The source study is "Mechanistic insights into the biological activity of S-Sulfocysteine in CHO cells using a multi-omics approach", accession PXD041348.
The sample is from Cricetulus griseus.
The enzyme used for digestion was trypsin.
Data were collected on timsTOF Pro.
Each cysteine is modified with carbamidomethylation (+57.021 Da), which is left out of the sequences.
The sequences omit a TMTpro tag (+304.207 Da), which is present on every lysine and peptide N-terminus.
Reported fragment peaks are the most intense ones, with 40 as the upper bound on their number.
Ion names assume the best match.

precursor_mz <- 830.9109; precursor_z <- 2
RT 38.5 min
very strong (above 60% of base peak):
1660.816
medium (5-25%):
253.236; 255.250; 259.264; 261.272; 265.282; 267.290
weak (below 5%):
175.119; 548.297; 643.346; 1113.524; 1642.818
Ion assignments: y1 +R (175.12); y7 (643.35); y13 (1113.52); b2 +EN (548.30); precursor (1660.82)
First choice: ENPGSGGDAGPTAAR (uncertain)
Precursor neutral mass: 1659.807 Da